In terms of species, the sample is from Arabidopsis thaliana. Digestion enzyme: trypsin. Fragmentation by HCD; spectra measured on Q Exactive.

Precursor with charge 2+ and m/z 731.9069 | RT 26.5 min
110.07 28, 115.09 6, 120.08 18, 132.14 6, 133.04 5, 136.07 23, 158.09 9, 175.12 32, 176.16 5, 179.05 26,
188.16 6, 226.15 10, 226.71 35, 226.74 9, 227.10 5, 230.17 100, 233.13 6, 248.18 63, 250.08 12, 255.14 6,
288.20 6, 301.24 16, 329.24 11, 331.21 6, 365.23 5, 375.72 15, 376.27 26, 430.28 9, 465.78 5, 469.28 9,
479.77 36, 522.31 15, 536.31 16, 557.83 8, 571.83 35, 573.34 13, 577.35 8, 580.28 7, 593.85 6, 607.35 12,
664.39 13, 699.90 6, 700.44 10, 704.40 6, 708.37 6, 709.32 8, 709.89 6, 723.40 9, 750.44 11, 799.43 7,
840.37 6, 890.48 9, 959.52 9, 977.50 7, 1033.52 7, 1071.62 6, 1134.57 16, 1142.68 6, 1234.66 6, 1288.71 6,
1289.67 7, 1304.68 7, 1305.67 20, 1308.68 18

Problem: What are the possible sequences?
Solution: [+229.1629]-VTFSPESPLTR - almost certain

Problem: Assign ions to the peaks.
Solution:
* 120.08 = imm F
* 158.09 = y_1-NH3
* 175.12 = y_1
* 230.17 = cleaved tag
* 301.24 = a_1
* 329.24 = b_1
* 430.28 = b_2
* 469.28 = y_4-NH3
* 573.34 = y_5
* 577.35 = b_3
* 664.39 = b_4
* 723.40 = prec-NH3²⁺
* 799.43 = y_7
* 890.48 = b_6
* 959.52 = b_7-H2O
* 977.50 = b_7
* 1033.52 = y_9
* 1134.57 = y_10
* 1288.71 = b_10

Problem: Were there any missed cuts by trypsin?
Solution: Count: 0.

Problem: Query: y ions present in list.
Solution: y1, y5, y7, y9 and y10.

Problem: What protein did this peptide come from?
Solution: SLH domain-containing protein (Q9FHB9), residues 378 to 388; the same sequence is also encoded elsewhere (other genes: 5).

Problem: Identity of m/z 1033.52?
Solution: The peak at m/z 1033.52 is assigned to y_9, which represents the last 9 residues (FSPESPLTR), charge 1+.